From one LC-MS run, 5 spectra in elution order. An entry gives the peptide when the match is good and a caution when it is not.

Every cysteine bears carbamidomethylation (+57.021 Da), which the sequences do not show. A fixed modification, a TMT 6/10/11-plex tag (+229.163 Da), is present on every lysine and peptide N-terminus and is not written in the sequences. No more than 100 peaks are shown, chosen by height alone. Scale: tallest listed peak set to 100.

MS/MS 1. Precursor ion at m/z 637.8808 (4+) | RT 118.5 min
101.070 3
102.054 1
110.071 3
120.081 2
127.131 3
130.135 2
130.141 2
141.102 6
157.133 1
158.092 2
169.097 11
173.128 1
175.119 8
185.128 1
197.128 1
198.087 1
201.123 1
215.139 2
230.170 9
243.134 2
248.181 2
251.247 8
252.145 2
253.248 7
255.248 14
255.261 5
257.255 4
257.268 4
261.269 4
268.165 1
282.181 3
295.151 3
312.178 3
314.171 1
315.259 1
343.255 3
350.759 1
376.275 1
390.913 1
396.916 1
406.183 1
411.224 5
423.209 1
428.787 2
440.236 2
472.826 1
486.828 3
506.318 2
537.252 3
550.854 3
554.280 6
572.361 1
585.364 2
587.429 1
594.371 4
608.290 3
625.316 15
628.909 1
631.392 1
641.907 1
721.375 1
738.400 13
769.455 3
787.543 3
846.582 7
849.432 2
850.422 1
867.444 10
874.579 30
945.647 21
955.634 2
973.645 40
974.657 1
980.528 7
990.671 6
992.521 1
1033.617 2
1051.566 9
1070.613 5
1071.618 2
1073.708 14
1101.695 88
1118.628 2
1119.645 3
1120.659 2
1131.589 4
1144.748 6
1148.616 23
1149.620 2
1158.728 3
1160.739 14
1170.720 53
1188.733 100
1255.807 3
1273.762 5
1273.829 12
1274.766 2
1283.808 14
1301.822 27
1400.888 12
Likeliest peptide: KISSVQSIVPALEIANQHR
Confidence in the match: almost certain
Bond coverage: 18 of 18 | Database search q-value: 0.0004 | Residues whose order the peaks leave open: none
Fragment ions: immonium Q at 101.070; immonium E at 102.054; immonium H at 110.071; reporter at 127.131; reporter at 130.135; reporter at 130.141; int(PA-CO) at 141.102; int(AL-CO) at 157.133; y(1)-NH3 at 158.092; int(PA) at 169.097; int(IS-CO) at 173.128; y(1) at 175.119; int(AL) at 185.128; int(VP) at 197.128; int(IS) at 201.123; int(LE-CO) at 215.139; cleaved tag at 230.170; int(LE) at 243.134; int(VPA) at 268.165; int(PAL) at 282.181; y(2)-NH3 at 295.151; y(2) at 312.178; int(ALE) at 314.171; b(2) 2+ at 350.759; int(PALE) at 411.224; y(3)-NH3 at 423.209; b(4)-H2O 2+ at 428.787; y(3) at 440.236; y(4)-NH3 at 537.252; y(4) at 554.280; b(1) at 587.429; y(5)-NH3 at 608.290; y(5) at 625.316; y(6)-NH3 at 721.375; y(6) at 738.400; b(3) at 787.543; a(4) at 846.582; y(7)-H2O at 849.432; y(7)-NH3 at 850.422; y(7) at 867.444; b(4) at 874.579; a(5) at 945.647; b(5)-H2O at 955.634; b(5) at 973.645; y(8) at 980.528; y(9) at 1051.566; a(6) at 1073.708; b(6) at 1101.695; y(10)-NH3 at 1131.589; y(10) at 1148.616; y(10) isotope at 1149.620; a(7) at 1160.739; b(7)-H2O at 1170.720; b(7) at 1188.733; a(8) at 1273.829; b(8)-H2O at 1283.808; b(8) at 1301.822; b(9) at 1400.888

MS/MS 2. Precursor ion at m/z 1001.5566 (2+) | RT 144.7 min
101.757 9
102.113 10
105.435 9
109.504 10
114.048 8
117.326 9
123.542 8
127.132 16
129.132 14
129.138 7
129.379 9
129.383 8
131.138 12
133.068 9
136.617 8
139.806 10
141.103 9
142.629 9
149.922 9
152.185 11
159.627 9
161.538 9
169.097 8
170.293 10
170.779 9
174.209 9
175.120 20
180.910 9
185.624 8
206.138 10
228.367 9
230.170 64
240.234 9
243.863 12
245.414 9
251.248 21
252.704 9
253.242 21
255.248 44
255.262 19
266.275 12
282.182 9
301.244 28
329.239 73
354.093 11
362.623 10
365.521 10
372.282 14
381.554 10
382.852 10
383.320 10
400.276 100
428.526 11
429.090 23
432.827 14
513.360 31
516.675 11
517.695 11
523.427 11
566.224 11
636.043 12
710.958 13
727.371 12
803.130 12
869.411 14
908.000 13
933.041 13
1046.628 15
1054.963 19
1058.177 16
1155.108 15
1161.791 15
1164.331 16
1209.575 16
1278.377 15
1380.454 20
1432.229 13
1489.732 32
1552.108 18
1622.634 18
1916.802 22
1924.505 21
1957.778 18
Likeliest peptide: VALPALSPTMTMGTVQR
Confidence in the match: highly likely
Bond coverage: 4 of 16 | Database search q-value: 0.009 | Residues whose order the peaks leave open: P4-Q16
Fragment ions: reporter at 127.132; reporter at 129.132; reporter at 129.138; reporter at 131.138; y(1) at 175.120; cleaved tag at 230.170; int(ALP) at 282.182; a(1) at 301.244; b(1) at 329.239; a(2) at 372.282; b(2) at 400.276; b(3) at 513.360

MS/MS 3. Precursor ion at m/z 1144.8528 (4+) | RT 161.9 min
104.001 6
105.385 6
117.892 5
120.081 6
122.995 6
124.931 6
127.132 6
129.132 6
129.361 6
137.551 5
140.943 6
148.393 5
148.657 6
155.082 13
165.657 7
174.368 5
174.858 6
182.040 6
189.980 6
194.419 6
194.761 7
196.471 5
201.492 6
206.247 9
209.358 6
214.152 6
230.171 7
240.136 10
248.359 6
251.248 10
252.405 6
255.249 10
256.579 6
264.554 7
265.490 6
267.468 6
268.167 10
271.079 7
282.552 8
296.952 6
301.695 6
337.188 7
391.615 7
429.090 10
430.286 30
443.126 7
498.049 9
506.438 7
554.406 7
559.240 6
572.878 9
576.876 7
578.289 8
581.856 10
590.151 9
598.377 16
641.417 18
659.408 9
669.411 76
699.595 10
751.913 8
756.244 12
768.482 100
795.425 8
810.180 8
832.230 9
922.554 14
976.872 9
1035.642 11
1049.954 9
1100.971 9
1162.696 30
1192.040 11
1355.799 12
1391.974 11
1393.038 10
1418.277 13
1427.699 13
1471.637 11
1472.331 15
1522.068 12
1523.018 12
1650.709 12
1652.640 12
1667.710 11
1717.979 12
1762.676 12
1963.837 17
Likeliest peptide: TVPAAVPGICFLSGGQSEEEASLNLNAMNQVPLHRPWK
Confidence in the match: about even
Fragment ions: immonium F at 120.081; reporter at 127.132; reporter at 129.132; cleaved tag at 230.171; int(PAA) at 240.136; int(VPA) at 268.167; b(2) at 430.286; y(7) 2+ at 581.856; b(4) at 598.377; a(5) at 641.417; y(3) at 659.408; b(5) at 669.411; b(6) at 768.482; b(8) at 922.554; b(9) at 1035.642; y(7) at 1162.696

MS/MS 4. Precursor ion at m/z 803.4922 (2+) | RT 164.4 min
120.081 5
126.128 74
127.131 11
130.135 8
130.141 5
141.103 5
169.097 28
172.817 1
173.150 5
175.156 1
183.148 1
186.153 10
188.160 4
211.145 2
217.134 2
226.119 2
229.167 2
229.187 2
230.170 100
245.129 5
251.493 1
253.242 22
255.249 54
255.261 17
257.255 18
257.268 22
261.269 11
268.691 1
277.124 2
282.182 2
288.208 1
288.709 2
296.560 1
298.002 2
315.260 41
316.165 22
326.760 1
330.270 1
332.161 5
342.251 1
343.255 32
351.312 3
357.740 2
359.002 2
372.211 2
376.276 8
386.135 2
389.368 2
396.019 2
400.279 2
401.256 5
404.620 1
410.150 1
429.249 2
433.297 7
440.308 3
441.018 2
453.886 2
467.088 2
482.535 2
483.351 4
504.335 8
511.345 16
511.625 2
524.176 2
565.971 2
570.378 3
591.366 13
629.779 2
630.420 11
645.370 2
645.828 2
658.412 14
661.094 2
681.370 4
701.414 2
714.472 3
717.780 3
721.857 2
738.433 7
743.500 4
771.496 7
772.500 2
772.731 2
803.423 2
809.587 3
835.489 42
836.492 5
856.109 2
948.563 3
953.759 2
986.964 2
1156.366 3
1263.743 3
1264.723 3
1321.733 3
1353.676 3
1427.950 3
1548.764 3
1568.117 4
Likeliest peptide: LPAFLPFSAGK
Confidence in the match: almost certain
Bond coverage: 10 of 10 | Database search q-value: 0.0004 | Residues whose order the peaks leave open: none
Fragment ions: immonium F at 120.081; reporter at 126.128; reporter at 127.131; reporter at 130.135; reporter at 130.141; cleaved tag at 230.170; a(1) at 315.260; int(PAF) at 316.165; int(PFS) at 332.161; b(1) at 343.255; y(1) at 376.276; int(PAFL) at 429.249; y(2) at 433.297; b(2) at 440.308; a(3) at 483.351; y(3) at 504.335; b(3) at 511.345; y(4) at 591.366; a(4) at 630.420; b(4) at 658.412; y(5) at 738.433; a(5) at 743.500; b(5) at 771.496; b(5) isotope at 772.500; y(6) at 835.489; y(6) isotope at 836.492; y(7) at 948.563; y(10) at 1263.743

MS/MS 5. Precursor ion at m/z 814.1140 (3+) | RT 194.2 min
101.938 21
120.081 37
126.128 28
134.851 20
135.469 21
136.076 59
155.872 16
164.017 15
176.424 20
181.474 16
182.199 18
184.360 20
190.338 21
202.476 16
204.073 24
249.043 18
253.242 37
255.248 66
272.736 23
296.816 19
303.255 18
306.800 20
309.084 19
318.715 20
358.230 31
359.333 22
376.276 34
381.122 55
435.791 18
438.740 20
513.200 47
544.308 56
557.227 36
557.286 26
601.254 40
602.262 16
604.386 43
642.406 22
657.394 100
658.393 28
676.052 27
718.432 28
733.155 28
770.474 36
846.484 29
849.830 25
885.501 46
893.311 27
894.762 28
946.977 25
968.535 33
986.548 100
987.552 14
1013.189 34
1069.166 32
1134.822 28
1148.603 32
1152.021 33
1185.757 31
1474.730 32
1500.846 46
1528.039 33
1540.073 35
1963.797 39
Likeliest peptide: QWLIDTLYAFNAGNVEK
Confidence in the match: almost certain
Bond coverage: 10 of 16 | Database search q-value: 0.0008 | Residues whose order the peaks leave open: L7-N11, A12-G13, V15-E16
Fragment ions: immonium F at 120.081; reporter at 126.128; immonium Y at 136.076; b(1) at 358.230; y(1) at 376.276; b(2) at 544.308; y(3) at 604.386; b(3) at 657.394; b(3) isotope at 658.393; y(4) at 718.432; b(4) at 770.474; y(6) at 846.484; b(5) at 885.501; b(6)-H2O at 968.535; b(6) at 986.548; b(6) isotope at 987.552

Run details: The biological material was derived from Cyprinodon variegatus. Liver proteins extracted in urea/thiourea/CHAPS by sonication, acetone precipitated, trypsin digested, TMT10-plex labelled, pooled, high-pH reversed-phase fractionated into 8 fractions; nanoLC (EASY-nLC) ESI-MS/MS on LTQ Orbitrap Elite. The sample: run type: fraction series; material: liver; sex: male; TMT mix: 5 ethinyl estradiol 100 ng/L pools and 5 solvent control (DMSO) pools; time: 7 days exposure. Peptides were generated by digestion with trypsin. The mass spectrometer used for acquisition was LTQ Orbitrap Elite.